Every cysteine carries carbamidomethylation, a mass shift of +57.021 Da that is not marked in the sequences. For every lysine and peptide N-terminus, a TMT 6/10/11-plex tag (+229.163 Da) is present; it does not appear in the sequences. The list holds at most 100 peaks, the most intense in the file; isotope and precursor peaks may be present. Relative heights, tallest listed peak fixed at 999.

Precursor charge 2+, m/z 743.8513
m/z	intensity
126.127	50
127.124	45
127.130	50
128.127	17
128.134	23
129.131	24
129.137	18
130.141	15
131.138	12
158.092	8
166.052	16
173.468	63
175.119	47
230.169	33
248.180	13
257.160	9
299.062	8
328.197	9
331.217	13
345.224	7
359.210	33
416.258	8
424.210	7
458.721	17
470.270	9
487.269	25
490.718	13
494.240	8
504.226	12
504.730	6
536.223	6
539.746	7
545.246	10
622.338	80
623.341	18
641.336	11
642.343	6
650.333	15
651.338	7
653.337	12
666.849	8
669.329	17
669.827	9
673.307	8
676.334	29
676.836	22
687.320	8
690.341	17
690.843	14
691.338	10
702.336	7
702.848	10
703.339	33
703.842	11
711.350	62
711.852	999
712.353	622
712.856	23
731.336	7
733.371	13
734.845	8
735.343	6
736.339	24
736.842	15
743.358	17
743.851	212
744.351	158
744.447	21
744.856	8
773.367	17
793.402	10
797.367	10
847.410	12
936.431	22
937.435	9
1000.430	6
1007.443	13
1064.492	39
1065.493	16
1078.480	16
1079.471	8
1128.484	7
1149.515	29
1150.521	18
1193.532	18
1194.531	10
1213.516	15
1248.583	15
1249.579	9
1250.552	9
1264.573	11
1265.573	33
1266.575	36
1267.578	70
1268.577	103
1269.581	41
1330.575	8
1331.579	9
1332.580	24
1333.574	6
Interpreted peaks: 711.852 = parent-CH4SO++, 712.353 = parent-CH4SO++ iso1, 743.851 = parent++, 744.351 = parent++ iso1, 622.338 = a(3), 127.130 = reporter, 126.127 = reporter, 175.119 = y(1), 127.124 = reporter, 1064.492 = y(9)-CH4SO, 359.210 = b(1), 230.169 = cleaved tag, 1149.515 = b(8)-CH4SO, 487.269 = b(2), 129.131 = reporter, 712.856 = parent-CH4SO++ iso2, 128.134 = reporter, 936.431 = y(8)-CH4SO, 1150.521 = b(8)-CH4SO iso1, 623.341 = a(3) iso1, 129.137 = reporter, 128.127 = reporter, 690.341 = y(6), 773.367 = y(7)-CH4SO, 1078.480 = b(7)-CH4SO, 1065.493 = y(9)-CH4SO iso1, 1213.516 = b(8), 650.333 = b(3), 1248.583 = b(9)-CH4SO, 130.141 = reporter, 733.371 = b(4)-CH4SO, 1007.443 = b(6)-CH4SO, 331.217 = a(1), 131.138 = reporter, 847.410 = b(5)-CH4SO, 691.338 = y(6) iso1, 797.367 = b(4), 257.160 = y(2)-NH3, 937.435 = y(8)-CH4SO iso1, 328.197 = y(3)-NH3, 1249.579 = b(9)-CH4SO iso1, 416.258 = y(4), 158.092 = y(1)-NH3, 673.307 = y(6)-NH3, 744.856 = parent++ iso2, 734.845 = parent-H2O++, 1128.484 = y(9), 345.224 = y(3), 651.338 = b(3) iso1, 735.343 = parent-H2O++ iso1, 1000.430 = y(8)
Leading candidate: EQYM(+15.99)NCAAVR (90%)
Mods: oxidation on M4; Molecular formula: C58[13C]4H100N17[15N]O20S2; Precursor error: -1.8 ppm; Intensity explained: 76%; Backbone bonds with an ion: 8 of 9; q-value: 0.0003; Protein: Extracellular protein (CTHT_0015740, G0S225); Species: Chaetomium thermophilum; Precursor neutral mass: 1485.688 Da; Residues whose order the peaks leave open: N5-C6

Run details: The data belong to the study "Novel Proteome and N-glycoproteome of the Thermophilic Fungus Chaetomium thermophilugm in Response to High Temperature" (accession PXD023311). Derived from Thermochaetoides thermophila. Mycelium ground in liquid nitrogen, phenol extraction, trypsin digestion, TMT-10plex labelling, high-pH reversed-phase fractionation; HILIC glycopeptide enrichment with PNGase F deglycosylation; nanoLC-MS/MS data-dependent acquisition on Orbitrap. Experimental condition: strain: CGMCC 3.17990; material: mycelium; medium: CCM medium; time: 3 days growth; temperature: 30, 50 and 55 °C mixed in one TMT set; fraction: 1. The proteins were cleaved with trypsin. The mass spectrometer used was Q Exactive Plus, with HCD as the fragmentation method.